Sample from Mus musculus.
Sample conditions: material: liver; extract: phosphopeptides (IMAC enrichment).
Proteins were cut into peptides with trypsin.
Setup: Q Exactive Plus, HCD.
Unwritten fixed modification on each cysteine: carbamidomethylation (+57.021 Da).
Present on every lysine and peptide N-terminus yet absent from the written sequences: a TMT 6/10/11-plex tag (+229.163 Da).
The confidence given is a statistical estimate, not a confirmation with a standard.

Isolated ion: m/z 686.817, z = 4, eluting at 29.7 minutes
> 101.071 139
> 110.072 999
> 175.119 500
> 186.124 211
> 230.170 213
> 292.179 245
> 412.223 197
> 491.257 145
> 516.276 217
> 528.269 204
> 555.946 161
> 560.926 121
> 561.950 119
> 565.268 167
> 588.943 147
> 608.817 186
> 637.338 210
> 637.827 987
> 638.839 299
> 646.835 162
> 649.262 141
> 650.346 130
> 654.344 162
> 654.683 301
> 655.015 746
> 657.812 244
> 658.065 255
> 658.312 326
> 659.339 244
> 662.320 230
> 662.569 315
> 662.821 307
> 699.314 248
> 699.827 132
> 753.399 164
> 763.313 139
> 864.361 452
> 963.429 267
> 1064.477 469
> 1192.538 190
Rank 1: RQS(ph)GLYDGQTHQTVTNCAQDR
Match confidence: very strong
Other candidates: none
Chemical formula: C105[13C]4H176N36[15N]O42PS
Calculated mass: 2743.2336 Da
Explained intensity: 57%
Cleavages seen: 9 of 20
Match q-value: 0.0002
Protein match: Formin-binding protein 1 (Fnbp1, Q80TY0)
Location: 494-514
Peaks accounted for: 175.119 y1 +R, 649.262 y5, 763.313 y6 +N, 864.361 y7 +T, 963.429 y8 +V, 1064.477 y9 +T, 1192.538 y10 +Q, 565.268 b7 2+, 657.812 b9 2+ +GQ, 560.926 b12 3+ +THQ, 292.179 b3-H3PO4 2+, 516.276 b7-H3PO4 2+, 608.817 b9-H3PO4 2+, 659.339 b10-H3PO4 2+, 699.314 b10-H2O 2+, 662.320 prec-H3PO4 4+, 101.071 imm Q, 110.072 imm H, 230.170 tag ion, 658.312 b9 2+ iso1, 662.569 prec-H3PO4 4+ iso1, 662.821 prec-H3PO4 4+ iso2